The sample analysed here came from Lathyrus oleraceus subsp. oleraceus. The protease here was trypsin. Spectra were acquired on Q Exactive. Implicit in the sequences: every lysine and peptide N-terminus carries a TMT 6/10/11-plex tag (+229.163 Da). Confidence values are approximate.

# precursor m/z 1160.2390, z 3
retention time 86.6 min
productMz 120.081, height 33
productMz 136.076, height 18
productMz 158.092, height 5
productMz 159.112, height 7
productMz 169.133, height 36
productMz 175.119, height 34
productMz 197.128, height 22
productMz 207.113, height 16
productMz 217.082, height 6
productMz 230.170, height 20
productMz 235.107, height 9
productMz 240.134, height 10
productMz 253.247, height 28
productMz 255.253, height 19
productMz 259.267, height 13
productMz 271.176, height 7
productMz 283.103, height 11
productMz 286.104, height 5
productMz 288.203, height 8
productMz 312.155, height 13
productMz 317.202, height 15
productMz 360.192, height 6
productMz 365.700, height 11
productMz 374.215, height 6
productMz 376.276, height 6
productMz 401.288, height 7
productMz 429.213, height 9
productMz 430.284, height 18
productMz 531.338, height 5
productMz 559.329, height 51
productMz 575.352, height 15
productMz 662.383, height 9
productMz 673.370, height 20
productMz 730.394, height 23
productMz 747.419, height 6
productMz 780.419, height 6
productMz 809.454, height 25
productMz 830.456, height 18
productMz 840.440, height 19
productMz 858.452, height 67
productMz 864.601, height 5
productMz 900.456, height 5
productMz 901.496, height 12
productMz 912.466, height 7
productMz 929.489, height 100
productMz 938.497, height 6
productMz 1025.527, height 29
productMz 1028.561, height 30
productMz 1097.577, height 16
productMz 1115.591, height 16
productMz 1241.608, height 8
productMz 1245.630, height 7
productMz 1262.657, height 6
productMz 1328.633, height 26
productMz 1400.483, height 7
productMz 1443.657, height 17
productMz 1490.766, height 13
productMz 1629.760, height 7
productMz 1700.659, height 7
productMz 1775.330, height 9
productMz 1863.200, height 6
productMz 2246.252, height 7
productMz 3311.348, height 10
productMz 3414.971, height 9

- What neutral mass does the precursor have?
  3477.695 Da, from (m/z − 1.00728) × 3.

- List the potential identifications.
  SLENGQAVSFIDPVYSVDSSESEFSSSILR
Reliability: 99%

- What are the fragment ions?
  120.08 (immonium F), 136.08 (immonium Y), 158.09 (y1-NH3), 169.13 (int. PV-CO), 175.12 (y1), 197.13 (int. PV), 207.11 (int. SF-CO), 217.08 (int. SE), 230.17 (whole tag), 235.11 (int. SF), 271.18 (y2-NH3), 288.20 (y2), 312.16 (int. DPV), 317.20 (b1), 360.19 (int. PVY), 401.29 (y3), 430.28 (b2), 531.34 (a3), 559.33 (b3), 575.35 (y5), 662.38 (y6), 673.37 (b4), 730.39 (b5), 809.45 (y7), 830.46 (a6), 840.44 (b6-H2O), 858.45 (b6), 901.50 (a7), 912.47 (b7-NH3), 929.49 (b7), 938.50 (y8), 1025.53 (y9), 1028.56 (b8), 1097.58 (b9-H2O), 1115.59 (b9), 1241.61 (y11), 1245.63 (b10-NH3), 1262.66 (b10), 1328.63 (y12), 1443.66 (y13), 1490.77 (b12), 1629.76 (y15)

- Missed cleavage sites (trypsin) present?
  Missed sites: 0.

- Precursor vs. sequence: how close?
  Since the calculated m/z is 1160.2403, the error works out to -1.1 ppm.